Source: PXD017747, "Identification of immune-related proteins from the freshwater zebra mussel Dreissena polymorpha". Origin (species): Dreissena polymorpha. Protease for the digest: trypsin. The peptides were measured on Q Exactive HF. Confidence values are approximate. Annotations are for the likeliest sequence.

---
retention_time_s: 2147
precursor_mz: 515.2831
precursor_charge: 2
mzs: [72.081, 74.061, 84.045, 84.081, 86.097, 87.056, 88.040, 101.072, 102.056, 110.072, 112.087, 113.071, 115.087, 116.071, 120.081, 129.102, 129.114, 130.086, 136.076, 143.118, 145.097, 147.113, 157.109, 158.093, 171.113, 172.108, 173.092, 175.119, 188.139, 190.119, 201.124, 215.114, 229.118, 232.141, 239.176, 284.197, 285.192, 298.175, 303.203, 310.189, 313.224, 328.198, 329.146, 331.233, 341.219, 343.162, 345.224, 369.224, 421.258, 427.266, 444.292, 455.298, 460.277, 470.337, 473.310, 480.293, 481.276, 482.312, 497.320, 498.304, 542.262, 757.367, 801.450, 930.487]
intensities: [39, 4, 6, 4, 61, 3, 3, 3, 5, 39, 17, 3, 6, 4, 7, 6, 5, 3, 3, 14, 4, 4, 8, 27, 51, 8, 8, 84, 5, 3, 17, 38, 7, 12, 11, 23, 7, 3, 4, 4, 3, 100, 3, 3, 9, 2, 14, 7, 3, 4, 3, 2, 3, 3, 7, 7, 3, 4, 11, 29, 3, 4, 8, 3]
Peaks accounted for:
  86.097 immonium L/I
  72.081 immonium V
  201.124 a2
  801.450 y7
  229.118 b2
  129.102 y1-H2O
  84.045 immonium E-H2O
  102.056 immonium E
  147.113 y1
  84.081 immonium K-NH3
  87.056 immonium N
  313.224 y3-H2O
  101.072 immonium Q
  331.233 y3
  130.086 y1-NH3
  460.277 y4
  930.487 y8
  343.162 b3
Assignment: VENVQEALK
Reliability: 0.98
Calculated mass: 1028.5502 Da
Error: +1.4 ppm
Share of listed intensity explained: 22%
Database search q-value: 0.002
Neutral mass: 1028.552 Da
Order taken from the database: V4-Q5, A7-L8